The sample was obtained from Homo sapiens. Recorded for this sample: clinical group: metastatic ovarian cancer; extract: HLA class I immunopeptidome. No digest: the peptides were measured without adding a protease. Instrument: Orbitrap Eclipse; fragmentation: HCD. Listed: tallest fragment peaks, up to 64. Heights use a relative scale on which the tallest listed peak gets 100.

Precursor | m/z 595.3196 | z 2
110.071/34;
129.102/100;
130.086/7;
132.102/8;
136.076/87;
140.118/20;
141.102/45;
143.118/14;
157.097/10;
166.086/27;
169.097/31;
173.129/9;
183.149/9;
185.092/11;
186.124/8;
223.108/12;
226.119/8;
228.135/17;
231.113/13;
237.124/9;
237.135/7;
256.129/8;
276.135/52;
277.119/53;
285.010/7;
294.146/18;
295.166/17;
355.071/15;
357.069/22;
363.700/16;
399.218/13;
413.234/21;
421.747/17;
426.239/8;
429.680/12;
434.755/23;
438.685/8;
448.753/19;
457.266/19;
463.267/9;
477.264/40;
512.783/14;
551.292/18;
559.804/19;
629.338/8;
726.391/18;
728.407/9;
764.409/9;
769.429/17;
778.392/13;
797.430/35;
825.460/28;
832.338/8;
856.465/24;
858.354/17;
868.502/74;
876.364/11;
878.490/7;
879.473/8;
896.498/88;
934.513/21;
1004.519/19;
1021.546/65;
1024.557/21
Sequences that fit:
1) APSGLRSQVQF, confident, 99%
Monoisotopic mass: 1188.6251 Da; Error: -0.4 ppm; Explained intensity: 49%; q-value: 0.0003; From protein: GRAM domain-containing protein 2B (GRAMD2B, Q96HH9); Precursor neutral mass: 1188.625 Da
Assignments: 141.102 = a(2)+ | 166.086 = y(1)+ | 169.097 = b(2)+ | 228.135 = a(3)+ | 256.129 = b(3)+ | 276.135 = y(2)-H2O+ | 277.119 = y(2)-NH3+ | 294.146 = y(2)+ | 399.218 = b(8)++ | 426.239 = b(5)+ | 448.753 = b(9)++ | 512.783 = b(10)++ | 551.292 = y(10)-NH3++ | 559.804 = y(10)++ | 764.409 = y(6)+ | 769.429 = a(8)+ | 797.430 = b(8)+ | 868.502 = a(9)+ | 878.490 = b(9)-H2O+ | 879.473 = b(9)-NH3+ | 896.498 = b(9)+ | 934.513 = y(8)+ | 1004.519 = y(9)-NH3+ | 1021.546 = y(9)+ | 1024.557 = b(10)+